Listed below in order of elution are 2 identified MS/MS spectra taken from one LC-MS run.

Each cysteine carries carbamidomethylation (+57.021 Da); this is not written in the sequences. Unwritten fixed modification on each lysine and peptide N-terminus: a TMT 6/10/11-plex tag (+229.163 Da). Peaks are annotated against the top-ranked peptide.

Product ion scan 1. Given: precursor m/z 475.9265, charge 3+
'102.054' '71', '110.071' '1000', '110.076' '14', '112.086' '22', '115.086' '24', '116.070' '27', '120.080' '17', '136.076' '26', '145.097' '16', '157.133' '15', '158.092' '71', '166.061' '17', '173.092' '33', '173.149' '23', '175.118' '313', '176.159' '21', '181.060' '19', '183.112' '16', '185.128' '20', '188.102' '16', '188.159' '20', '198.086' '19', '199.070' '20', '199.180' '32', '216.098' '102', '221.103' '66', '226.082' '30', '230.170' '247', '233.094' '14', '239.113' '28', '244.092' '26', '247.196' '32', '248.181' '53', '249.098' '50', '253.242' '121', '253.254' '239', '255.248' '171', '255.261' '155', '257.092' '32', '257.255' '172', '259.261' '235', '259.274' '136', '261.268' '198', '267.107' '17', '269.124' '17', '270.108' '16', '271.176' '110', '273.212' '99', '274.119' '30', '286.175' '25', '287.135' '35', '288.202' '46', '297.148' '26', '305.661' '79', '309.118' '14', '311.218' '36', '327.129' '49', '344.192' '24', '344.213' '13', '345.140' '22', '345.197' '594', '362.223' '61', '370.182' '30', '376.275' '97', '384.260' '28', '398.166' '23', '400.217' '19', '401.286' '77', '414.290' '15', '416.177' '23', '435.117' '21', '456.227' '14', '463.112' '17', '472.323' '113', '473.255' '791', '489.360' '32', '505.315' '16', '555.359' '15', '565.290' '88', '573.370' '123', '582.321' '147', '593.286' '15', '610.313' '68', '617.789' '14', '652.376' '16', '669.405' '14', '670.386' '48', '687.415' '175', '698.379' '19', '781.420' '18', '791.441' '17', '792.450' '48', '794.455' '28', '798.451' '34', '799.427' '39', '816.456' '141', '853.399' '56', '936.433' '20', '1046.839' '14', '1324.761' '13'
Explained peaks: 175.118 -> y1+ | 288.202 -> y2+ | 401.286 -> y3+ | 472.323 -> y4+ | 573.370 -> y5+ | 687.415 -> y6+ | 344.213 -> y6++ | 816.456 -> y7+ | 345.197 -> b1+ | 473.255 -> b2+ | 610.313 -> b3+ | 305.661 -> b3++ | 370.182 -> b4++ | 853.399 -> b5+ | 158.092 -> y1-NH3+ | 271.176 -> y2-NH3+ | 384.260 -> y3-NH3+ | 555.359 -> y5-H2O+ | 669.405 -> y6-H2O+ | 670.386 -> y6-NH3+ | 798.451 -> y7-H2O+ | 799.427 -> y7-NH3+ | 400.217 -> y7-NH3++ | 456.227 -> b2-NH3+ | 593.286 -> b3-NH3+ | 297.148 -> b3-NH3++ | 936.433 -> b6-H2O+ | 582.321 -> a3+ | 145.097 -> int(TA-CO) | 157.133 -> int(AL-CO) | 173.092 -> int(TA) | 185.128 -> int(AL) | 188.102 -> int(NT-CO) | 198.086 -> int(NT-H2O) | 216.098 -> int(NT) | 226.082 -> int(EN-H2O) | 239.113 -> int(HE-CO) | 244.092 -> int(EN) | 249.098 -> int(HE-H2O) | 267.107 -> int(HE) | 269.124 -> int(NTA-H2O) | 286.175 -> int(TAL) | 287.135 -> int(NTA) | 327.129 -> int(ENT-H2O) | 345.140 -> int(ENT) | 416.177 -> int(ENTA) | 102.054 -> imm E | 110.071 -> imm H | 112.086 -> imm R-NH3 | 230.170 -> intact tag
Interpretation: N(+0.98)QHENTALLR
Match confidence: confident, 98%

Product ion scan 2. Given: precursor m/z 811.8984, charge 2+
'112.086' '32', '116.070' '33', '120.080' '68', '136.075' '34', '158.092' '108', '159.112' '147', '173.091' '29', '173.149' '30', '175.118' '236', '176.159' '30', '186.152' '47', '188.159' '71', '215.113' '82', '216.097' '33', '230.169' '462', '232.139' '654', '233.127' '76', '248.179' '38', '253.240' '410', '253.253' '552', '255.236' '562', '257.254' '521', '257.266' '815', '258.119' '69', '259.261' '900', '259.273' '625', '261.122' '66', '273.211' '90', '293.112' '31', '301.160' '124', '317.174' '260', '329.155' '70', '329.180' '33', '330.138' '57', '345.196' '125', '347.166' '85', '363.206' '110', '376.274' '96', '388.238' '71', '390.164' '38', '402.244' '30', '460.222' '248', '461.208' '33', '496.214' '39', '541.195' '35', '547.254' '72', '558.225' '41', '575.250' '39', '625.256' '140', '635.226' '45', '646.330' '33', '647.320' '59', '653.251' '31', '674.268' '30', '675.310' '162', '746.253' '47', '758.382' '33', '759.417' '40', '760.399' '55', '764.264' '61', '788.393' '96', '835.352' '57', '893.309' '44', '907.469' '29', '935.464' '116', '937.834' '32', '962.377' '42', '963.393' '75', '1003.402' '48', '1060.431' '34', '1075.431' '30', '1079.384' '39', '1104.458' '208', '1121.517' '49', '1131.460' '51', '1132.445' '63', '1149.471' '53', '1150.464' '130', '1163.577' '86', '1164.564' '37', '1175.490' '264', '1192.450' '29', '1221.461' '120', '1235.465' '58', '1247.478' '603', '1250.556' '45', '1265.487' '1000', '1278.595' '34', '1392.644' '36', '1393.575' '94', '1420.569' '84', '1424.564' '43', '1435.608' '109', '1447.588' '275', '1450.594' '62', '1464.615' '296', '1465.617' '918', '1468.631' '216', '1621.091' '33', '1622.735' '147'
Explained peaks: 175.118 -> y1+ | 232.139 -> y2+ | 347.166 -> y3+ | 461.208 -> y4+ | 575.250 -> y5+ | 1163.577 -> y10+ | 1278.595 -> y11+ | 345.196 -> b1+ | 460.222 -> b2+ | 547.254 -> b3+ | 675.310 -> b4+ | 788.393 -> b5+ | 935.464 -> b6+ | 158.092 -> y1-NH3+ | 215.113 -> y2-NH3+ | 329.155 -> y3-H2O+ | 330.138 -> y3-NH3+ | 558.225 -> y5-NH3+ | 647.320 -> a4+ | 760.399 -> a5+ | 907.469 -> a6+ | 112.086 -> imm R-NH3 | 120.080 -> imm F | 230.169 -> intact tag
Interpretation: DN(+0.98)SQLFINNN(+0.98)GR
Match confidence: probable, 95%

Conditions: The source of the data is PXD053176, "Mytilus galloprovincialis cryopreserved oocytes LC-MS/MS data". The sample was sourced from Mytilus galloprovincialis. Sample conditions: material: oocytes; multiplexed conditions: seawater control, DMSO 1.5 M, ethylene glycol 1.5 M, each cryoprotectant with flash freezing or monitored slow freezing; fraction: 1. Protein digestion was performed with trypsin. Analysis was carried out on LTQ Orbitrap Elite.